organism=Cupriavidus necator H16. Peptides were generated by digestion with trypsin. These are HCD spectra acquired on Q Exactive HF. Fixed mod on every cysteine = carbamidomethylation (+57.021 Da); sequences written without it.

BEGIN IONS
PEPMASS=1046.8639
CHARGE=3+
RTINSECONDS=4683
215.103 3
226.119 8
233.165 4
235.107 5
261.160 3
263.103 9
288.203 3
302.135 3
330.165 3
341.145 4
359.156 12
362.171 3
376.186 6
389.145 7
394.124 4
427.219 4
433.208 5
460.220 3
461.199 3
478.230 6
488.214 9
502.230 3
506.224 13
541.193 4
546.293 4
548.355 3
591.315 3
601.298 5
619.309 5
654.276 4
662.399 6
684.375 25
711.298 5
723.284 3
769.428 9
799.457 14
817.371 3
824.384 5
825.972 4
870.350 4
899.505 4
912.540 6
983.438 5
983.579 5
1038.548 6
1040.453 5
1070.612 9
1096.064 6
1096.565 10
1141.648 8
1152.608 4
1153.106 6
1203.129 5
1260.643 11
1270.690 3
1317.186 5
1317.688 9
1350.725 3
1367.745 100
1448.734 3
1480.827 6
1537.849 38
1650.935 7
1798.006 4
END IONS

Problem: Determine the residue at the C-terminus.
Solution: Arginine (R)

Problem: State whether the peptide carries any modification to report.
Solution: The answer is no.

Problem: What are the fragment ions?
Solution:
m/z 215.103: internal VD
m/z 226.119: b3-H2O
m/z 233.165: internal FI-CO
m/z 235.107: internal DF-CO
m/z 261.160: internal FI
m/z 263.103: internal DF
m/z 288.203: y2
m/z 302.135: internal SVD
m/z 330.165: internal IDT
m/z 341.145: b4-H2O
m/z 359.156: b4
m/z 362.171: internal VDF
m/z 376.186: internal DFI
m/z 394.124: internal DYD
m/z 433.208: internal DFIG
m/z 478.230: a5
m/z 488.214: b5-H2O
m/z 506.224: b5
m/z 541.193: internal DYDF
m/z 548.355: y4
m/z 591.315: a6
m/z 601.298: b6-H2O
m/z 619.309: b6
m/z 662.399: y5
m/z 684.375: y12^2+
m/z 769.428: y14^2+
m/z 799.457: y6
m/z 817.371: b8-H2O
m/z 825.972: y15^2+
m/z 899.505: y16^2+
m/z 912.540: y7
m/z 983.579: y8
m/z 1038.548: y18^2+
m/z 1070.612: y9
m/z 1096.064: y19^2+
m/z 1096.565: y19^2+ M+1
m/z 1141.648: y10
m/z 1152.608: y20^2+
m/z 1153.106: y20^2+ M+1
m/z 1203.129: y21^2+
m/z 1260.643: y22^2+
m/z 1270.690: y11
m/z 1317.186: y23^2+
m/z 1317.688: y23^2+ M+1
m/z 1350.725: y12-NH3
m/z 1367.745: y12
m/z 1480.827: y13
m/z 1537.849: y14
m/z 1650.935: y15
m/z 1798.006: y16

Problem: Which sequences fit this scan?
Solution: GSVDFIDTLDYDFIGLPEASAIHNFLLR
Confidence in the match: 99%

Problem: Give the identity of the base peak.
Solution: That peak, m/z 1367.745, is y12: the last 12 residues (PEASAIHNFLLR), charge 1+.

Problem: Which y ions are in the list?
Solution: y2, y4, y5, y6, y7, y8, y9, y10, y11, y12, y13, y14, y15, y16, y18, y19, y20, y21, y22 and y23.